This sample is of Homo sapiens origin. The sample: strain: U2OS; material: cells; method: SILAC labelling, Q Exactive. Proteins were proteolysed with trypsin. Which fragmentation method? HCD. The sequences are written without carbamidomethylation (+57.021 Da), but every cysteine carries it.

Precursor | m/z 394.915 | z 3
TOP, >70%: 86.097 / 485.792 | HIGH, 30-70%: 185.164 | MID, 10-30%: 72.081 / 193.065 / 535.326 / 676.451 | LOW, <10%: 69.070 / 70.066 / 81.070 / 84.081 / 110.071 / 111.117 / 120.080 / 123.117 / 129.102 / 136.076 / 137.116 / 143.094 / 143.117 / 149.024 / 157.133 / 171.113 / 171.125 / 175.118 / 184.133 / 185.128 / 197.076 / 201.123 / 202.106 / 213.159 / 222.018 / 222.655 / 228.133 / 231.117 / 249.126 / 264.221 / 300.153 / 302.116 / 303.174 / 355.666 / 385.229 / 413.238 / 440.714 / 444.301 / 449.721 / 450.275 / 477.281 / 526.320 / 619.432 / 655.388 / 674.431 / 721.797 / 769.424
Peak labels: [(175.118, "y1"), (444.301, "y3"), (222.655, "y3++"), (450.275, "y7++"), (485.792, "y8++"), (535.326, "y9++"), (213.159, "b2"), (655.388, "y5-NH3"), (769.424, "y6-NH3"), (477.281, "y8-NH3++"), (526.320, "y9-H2O++"), (185.164, "a2"), (143.117, "int VA-CO"), (157.133, "int AL-CO"), (171.113, "int VA"), (185.128, "int AL"), (228.133, "int LN"), (72.081, "immonium V"), (86.097, "immonium L/I")]
Peptide candidates:
#1 LVALNLDRIR (prob. 98%)
PTMs: none; Formula: C52H95N17O14; Calculated monoisotopic mass: 1181.7244 Da; Explained intensity: 71%; Source protein: Small ribosomal subunit protein bS16m (MRPS16, Q9Y3D3); Organism: Homo sapiens; Measured neutral mass: 1181.723 Da; Order not fixed by the main ion series: L4-D7, R8-I9